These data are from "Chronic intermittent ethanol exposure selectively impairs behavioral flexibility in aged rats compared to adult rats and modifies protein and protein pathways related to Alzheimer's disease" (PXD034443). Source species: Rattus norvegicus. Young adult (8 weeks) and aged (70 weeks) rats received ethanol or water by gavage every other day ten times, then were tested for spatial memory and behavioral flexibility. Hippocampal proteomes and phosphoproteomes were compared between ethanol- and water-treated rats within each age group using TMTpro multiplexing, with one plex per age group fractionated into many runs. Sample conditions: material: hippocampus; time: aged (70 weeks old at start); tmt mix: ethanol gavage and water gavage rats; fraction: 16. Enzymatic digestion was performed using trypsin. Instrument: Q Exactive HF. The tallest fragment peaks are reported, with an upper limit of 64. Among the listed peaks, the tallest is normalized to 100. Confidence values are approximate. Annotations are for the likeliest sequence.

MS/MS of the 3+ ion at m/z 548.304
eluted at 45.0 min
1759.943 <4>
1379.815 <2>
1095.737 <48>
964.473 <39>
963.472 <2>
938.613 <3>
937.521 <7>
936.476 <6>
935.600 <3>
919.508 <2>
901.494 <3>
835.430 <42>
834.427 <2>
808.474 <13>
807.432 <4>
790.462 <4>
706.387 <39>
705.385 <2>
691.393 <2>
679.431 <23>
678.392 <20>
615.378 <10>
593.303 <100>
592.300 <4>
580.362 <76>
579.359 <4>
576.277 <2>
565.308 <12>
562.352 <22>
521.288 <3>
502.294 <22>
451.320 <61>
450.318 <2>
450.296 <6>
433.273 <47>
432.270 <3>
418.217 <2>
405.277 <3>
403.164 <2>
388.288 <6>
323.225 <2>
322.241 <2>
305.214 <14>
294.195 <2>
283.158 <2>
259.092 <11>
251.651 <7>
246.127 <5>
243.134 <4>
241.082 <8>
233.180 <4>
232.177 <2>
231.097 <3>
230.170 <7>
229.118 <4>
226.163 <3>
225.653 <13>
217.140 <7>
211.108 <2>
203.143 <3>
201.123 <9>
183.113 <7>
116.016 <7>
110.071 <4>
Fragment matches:
* 451.320 = y1 +K(+304.21)
* 226.163 = y1++
* 580.362 = y2 +E
* 679.431 = y3 +V
* 808.474 = y4 +E
* 937.521 = y5 +E
* 433.273 = b1 +(+304.21)-Q
* 593.303 = b2 +C(+57.02)
* 706.387 = b3 +I
* 835.430 = b4 +E
* 964.473 = b5 +E
* 562.352 = y2-H2O
* 790.462 = y4-H2O
* 919.508 = y5-H2O
* 576.277 = b2-NH3
* 405.277 = a1
* 565.308 = a2
* 678.392 = a3
* 807.432 = a4
* 936.476 = a5
* 201.123 = internal-EV-CO
* 211.108 = internal-EV-H2O
* 229.118 = internal-EV
* 231.097 = internal-EE-CO
* 241.082 = internal-EE-H2O
* 243.134 = internal-IE
* 259.092 = internal-EE
* 403.164 = internal-C(+57.02)IE
* 305.214 = intact tag
First choice: (+304.21)-QC(+57.02)IEEVEK(+304.21)
Confidence: high
Monoisotopic mass: 1641.8893 Da
Bond coverage: 7 of 7
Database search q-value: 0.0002
Measured neutral mass: 1641.890 Da
Order taken from the database: none